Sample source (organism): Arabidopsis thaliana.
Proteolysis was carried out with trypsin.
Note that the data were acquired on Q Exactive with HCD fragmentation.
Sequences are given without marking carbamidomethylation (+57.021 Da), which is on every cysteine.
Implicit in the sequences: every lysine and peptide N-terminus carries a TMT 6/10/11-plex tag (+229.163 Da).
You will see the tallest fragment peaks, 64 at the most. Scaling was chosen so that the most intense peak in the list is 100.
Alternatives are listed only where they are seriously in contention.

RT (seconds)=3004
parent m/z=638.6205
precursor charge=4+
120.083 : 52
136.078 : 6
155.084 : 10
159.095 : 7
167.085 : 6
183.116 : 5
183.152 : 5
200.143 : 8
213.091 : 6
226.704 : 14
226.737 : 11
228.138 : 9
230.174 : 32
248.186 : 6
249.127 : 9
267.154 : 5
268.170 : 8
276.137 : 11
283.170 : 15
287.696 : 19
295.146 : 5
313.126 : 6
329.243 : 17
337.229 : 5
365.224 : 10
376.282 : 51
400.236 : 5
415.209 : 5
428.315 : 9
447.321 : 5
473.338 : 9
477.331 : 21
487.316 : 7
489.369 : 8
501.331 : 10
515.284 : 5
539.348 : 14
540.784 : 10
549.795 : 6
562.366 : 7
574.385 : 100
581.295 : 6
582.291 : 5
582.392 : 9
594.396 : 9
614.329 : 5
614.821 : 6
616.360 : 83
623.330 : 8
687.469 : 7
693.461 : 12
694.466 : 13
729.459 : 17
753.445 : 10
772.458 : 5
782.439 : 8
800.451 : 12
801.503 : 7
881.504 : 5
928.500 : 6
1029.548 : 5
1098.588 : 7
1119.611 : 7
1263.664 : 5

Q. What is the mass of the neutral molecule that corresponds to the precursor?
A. The calculation (m/z − 1.00728) × 4 returns 2550.453 Da.

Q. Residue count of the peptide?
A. Number of residues: 19.

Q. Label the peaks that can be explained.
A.
376.282,y1
477.331,y2
574.385,y3
287.696,y3^2
687.469,y4
501.331,b3
616.360,b4
800.451,b6
928.500,b7
1029.548,b8
1263.664,b10
562.366,y8-H2O^2
753.445,y11-NH3^2
782.439,b6-H2O
1098.588,b9-H2O
473.338,a3
772.458,a6
200.143,internal QV-CO
213.091,internal DP
228.138,internal QV
267.154,internal FF-CO
276.137,internal FQ
295.146,internal FF
120.083,immonium F
230.174,tag ion

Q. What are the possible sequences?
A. TGLDPSQTSFFQVLNIPTK
Reliability: 0.99

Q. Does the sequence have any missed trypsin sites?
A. None.

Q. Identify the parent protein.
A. Large ribosomal subunit protein uL10z (RPP0A, O04204), residues 131 to 149; the same sequence is also encoded elsewhere (other genes: 6).